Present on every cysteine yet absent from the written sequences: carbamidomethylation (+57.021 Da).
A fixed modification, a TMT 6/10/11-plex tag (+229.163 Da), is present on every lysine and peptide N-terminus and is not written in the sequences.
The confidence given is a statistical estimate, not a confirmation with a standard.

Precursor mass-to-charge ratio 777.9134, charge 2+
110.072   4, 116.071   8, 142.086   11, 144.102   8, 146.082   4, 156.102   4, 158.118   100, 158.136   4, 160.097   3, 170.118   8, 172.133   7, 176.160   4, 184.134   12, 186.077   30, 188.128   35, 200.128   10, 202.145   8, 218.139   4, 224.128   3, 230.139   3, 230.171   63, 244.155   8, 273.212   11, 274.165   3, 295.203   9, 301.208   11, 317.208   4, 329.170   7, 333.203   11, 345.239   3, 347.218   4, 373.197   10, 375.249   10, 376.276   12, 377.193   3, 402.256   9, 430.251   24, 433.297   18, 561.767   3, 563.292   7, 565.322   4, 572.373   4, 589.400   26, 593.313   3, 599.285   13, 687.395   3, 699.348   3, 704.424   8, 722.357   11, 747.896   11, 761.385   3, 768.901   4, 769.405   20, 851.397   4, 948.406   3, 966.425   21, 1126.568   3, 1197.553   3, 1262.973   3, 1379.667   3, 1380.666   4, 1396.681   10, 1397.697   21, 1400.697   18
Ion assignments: y1 +K (376.28) | y2 +G (433.30) | y3 +R (589.40) | y4 +D (704.42) | y7²⁺ +YEE (563.29) | b1 +A (301.21) | b2 +E (430.25) | b3 +Y (593.31) | b4 +E (722.36) | b5 +E (851.40) | b6 +D (966.43) | b7²⁺ +R (561.77) | y3-NH3 (572.37) | y4-NH3 (687.40) | b6-H2O (948.41) | a1 (273.21) | a2 (402.26) | a3 (565.32) | p-H2O²⁺ (768.90) | p-NH3²⁺ (769.41) | tag ion (230.17)
Candidate: AEYEEDRGK
Estimated confidence: 0.99
Theoretical neutral mass: 1553.8091 Da
Bond coverage: 8 of 8
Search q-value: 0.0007
Measured neutral mass: 1553.812 Da
Residues whose order the peaks leave open: none

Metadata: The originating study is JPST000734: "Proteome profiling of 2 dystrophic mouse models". The sample analysed here came from Mus musculus. Protein cleavage by trypsin. Run on Q Exactive, fragmented with HCD.